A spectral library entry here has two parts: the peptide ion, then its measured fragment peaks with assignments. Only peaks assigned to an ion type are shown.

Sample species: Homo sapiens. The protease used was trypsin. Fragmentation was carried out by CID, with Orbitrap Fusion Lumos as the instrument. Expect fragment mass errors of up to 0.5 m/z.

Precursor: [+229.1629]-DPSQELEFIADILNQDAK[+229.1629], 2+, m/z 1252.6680
```text
1216.61 = 1000 = y9
1030.61 = 995 = y7
1031.55 = 825 = y7 13C
1217.61 = 635 = y9 13C
1028.49 = 604 = b7
1474.64 = 533 = b11
786.32 = 528 = b5
1175.50 = 503 = b8
804.42 = 455 = y5
447.36 = 431 = y2
1329.81 = 378 = y10
1288.64 = 356 = b9
1330.71 = 332 = y10 13C
917.61 = 332 = y6
1145.69 = 329 = y8
805.48 = 301 = y5 13C
787.38 = 293 = b5 13C
1476.90 = 289 = y11
1146.57 = 271 = y8 13C
1719.78 = 263 = y13 13C
1359.76 = 261 = b10
899.45 = 249 = b6
1606.91 = 241 = y12 13C
1360.71 = 233 = b10 13C
1605.76 = 219 = y12
1718.95 = 202 = y13
1456.77 = 171 = b11-H2O
1587.77 = 164 = b12
690.19 = 133 = y4
1848.04 = 119 = y14
1700.77 = 114 = b13
657.20 = 112 = b4
562.50 = 111 = y3
```
Posterior probability: 99%

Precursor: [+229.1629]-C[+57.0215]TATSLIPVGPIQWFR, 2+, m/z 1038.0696
```text
1099.61 = 1000 = y9
976.57 = 624 = b7
863.57 = 406 = b6
1212.70 = 157 = y10
750.43 = 137 = b5
903.51 = 111 = y7
845.46 = 97 = b6-H2O
1100.57 = 89 = y9 13C
1513.80 = 73 = y13
1412.78 = 70 = y12
1172.63 = 69 = b9
977.60 = 62 = b7 13C
562.43 = 61 = b3
1082.60 = 50 = y9-NH3
1685.94 = 46 = y15
864.52 = 42 = b6 13C
1584.85 = 41 = y14
948.57 = 40 = a7
1081.64 = 36 = y9-H2O
1325.77 = 34 = y11
1002.58 = 33 = y8
1073.60 = 32 = b8
1213.67 = 32 = y10 13C
958.52 = 31 = b7-H2O
636.32 = 30 = y4
835.46 = 27 = a6
1229.66 = 22 = b10
```
Posterior probability: 99%

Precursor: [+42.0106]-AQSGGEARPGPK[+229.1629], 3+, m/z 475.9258
```text
469.99 = 1000 = precursor-H2O(3+)
592.99 = 627 = y10(2+)
520.83 = 518 = y8(2+)
549.35 = 458 = y9(2+)
400.27 = 385 = b8(2+)
427.83 = 333 = y6(2+)
627.30 = 227 = y4
443.24 = 188 = b5
368.11 = 133 = b4-H2O
242.03 = 108 = b2
799.37 = 106 = b8
329.17 = 97 = b3
572.18 = 85 = b6
386.18 = 82 = b4
643.30 = 50 = b7
376.31 = 47 = y1
444.35 = 41 = b5 13C
```
Posterior probability: 99%

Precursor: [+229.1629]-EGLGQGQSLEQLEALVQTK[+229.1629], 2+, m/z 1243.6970
```text
888.56 = 1000 = y6
1598.83 = 838 = b13
1881.95 = 778 = b16
605.40 = 715 = y3
1782.94 = 674 = b15
1017.60 = 632 = y7
1356.69 = 623 = b11
1228.62 = 614 = b10
1387.81 = 599 = y10
899.47 = 590 = b7
704.47 = 574 = y4
1587.92 = 563 = y12
817.61 = 554 = y5
1099.57 = 536 = b9
1130.72 = 509 = y8
1669.81 = 503 = b14
714.40 = 481 = b5
1469.77 = 466 = b12
986.49 = 405 = b8
1772.98 = 375 = y14
477.31 = 353 = y2
1234.80 = 349 = precursor-H2O(2+)
1258.74 = 283 = y9
1957.99 = 282 = y16
529.34 = 212 = b3
771.44 = 204 = b6
1882.97 = 198 = b16 13C
586.40 = 197 = b4
1081.59 = 180 = b9-H2O
588.36 = 167 = y3-NH3
1500.87 = 158 = y11
1599.81 = 152 = b13 13C
376.28 = 139 = y1
1670.64 = 128 = b14 13C
871.57 = 127 = y6-NH3 or a7
1783.91 = 127 = b15 13C
1357.78 = 116 = b11 13C
1211.65 = 107 = b10-NH3
1018.80 = 105 = y7 13C
686.44 = 102 = a5 or y4-H2O
1131.65 = 100 = y8 13C
1570.84 = 97 = y12-NH3 or a13
501.26 = 96 = a3
1715.93 = 96 = y13
999.61 = 87 = y7-H2O
958.54 = 84 = a8
1754.96 = 81 = y14-H2O or a15
889.47 = 78 = y6 13C
705.51 = 76 = y4 13C
987.59 = 76 = b8 13C
606.28 = 74 = y3 13C
1765.88 = 69 = b15-NH3
900.41 = 69 = b7 13C
1369.74 = 68 = y10-H2O
1470.84 = 67 = b12 13C
1774.02 = 65 = y14 13C
1588.89 = 64 = y12 13C
1652.90 = 62 = b14-NH3
968.53 = 61 = b8-H2O
1580.82 = 61 = b13-H2O
1338.64 = 59 = b11-H2O
1388.67 = 59 = y10 13C
1452.76 = 57 = b12-NH3
1959.10 = 56 = y16 13C
```
Posterior probability: 99%

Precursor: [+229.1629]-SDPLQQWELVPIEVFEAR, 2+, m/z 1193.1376
```text
960.55 = 1000 = y8
961.53 = 703 = y8 13C
432.28 = 485 = b2
1425.74 = 480 = b10
1172.61 = 225 = y10
1326.65 = 183 = b9
1059.59 = 167 = y9
898.50 = 162 = b6
770.48 = 154 = b5
1213.61 = 142 = b8
1173.65 = 140 = y10 13C
1084.55 = 137 = b7
1953.98 = 130 = y16
1301.77 = 121 = y11
621.37 = 110 = y5
1085.56 = 107 = b7 13C
1487.83 = 97 = y12
899.48 = 90 = b6 13C
1214.58 = 89 = b8 13C
1397.86 = 84 = a10
771.44 = 80 = b5 13C
642.46 = 69 = b4
433.20 = 66 = b2 13C
750.49 = 49 = y6
1598.89 = 48 = y13-NH3
1056.54 = 43 = a7
742.49 = 37 = a5
1041.57 = 35 = y9-H2O
1155.75 = 33 = y10-NH3
622.48 = 31 = y5 13C
870.44 = 30 = a6
1408.77 = 28 = b10-NH3
```
Posterior probability: 99%

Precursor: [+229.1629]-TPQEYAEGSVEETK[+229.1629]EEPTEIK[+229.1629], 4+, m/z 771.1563
```text
1133.80 = 1000 = b16(2+)
816.49 = 762 = y5
637.57 = 381 = b10-H2O(2+)
408.91 = 304 = y5(2+)
817.51 = 271 = y5 13C
896.20 = 251 = y11(2+)
826.13 = 232 = b13(2+)
1004.75 = 211 = b14(2+)
489.40 = 156 = y2
887.21 = 143 = y11-H2O(2+)
376.21 = 130 = y1
711.01 = 114 = b11(2+)
473.40 = 106 = y6(2+)
945.60 = 96 = y6 or y12(2+)
1068.92 = 94 = b15(2+)
798.54 = 91 = y5-H2O
831.60 = 90 = y10(2+)
1074.64 = 89 = y7
719.39 = 86 = y4
646.43 = 85 = b10(2+)
618.39 = 68 = y3
1017.64 = 67 = y14(2+)
1075.61 = 57 = y7 13C
1048.57 = 54 = b7
685.33 = 53 = b4
490.37 = 41 = y2 13C
848.54 = 36 = b5
1291.70 = 36 = b10
```
Posterior probability: 99%